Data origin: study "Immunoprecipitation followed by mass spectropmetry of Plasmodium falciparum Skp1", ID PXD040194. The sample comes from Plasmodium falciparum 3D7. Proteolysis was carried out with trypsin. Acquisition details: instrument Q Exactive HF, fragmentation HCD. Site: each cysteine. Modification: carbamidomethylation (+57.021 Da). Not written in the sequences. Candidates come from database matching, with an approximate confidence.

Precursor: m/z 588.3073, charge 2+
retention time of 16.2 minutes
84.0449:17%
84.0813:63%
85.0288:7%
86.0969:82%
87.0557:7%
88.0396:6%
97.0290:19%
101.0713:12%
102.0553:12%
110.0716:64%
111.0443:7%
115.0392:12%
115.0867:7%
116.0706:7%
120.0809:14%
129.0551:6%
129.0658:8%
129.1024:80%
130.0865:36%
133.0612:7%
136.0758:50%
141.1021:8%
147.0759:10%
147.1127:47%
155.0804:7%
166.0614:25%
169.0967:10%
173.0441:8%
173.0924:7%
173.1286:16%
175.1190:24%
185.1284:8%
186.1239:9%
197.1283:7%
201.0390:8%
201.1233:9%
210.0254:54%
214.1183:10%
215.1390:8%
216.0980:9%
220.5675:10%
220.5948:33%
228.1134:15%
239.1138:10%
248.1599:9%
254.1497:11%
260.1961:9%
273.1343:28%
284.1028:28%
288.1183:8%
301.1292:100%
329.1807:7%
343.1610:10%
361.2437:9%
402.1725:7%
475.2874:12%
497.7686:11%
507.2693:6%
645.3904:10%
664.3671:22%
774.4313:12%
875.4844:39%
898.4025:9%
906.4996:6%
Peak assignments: y1 = 147.1127, y2 = 260.1961, y3 = 361.2437, y4 = 475.2874, y6 = 645.3904, y7 = 774.4313, y8 = 875.4844, b2 = 301.1292, b3 = 402.1725, y1-H2O = 129.1024, y1-NH3 = 130.0865, y9-H2O++ = 497.7686, b8-H2O = 898.4025, a2 = 273.1343, TL-H2O internal = 197.1283, TL internal = 215.1390, NT internal = 216.0980, HT internal = 239.1138, TEG internal = 288.1183, INT internal = 329.1807, Imm-E-H2O = 84.0449, Imm-K-NH3 = 84.0813, Imm-L/I = 86.0969, Imm-N = 87.0557, Imm-E = 102.0553, Imm-H = 110.0716, Imm-Y = 136.0758
First choice: YHTEGINTLK (99%)
Elemental formula: C52H82N14O17 | Error: +1.5 ppm | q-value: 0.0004 | Order taken from the database: Y1-H2, G5-I6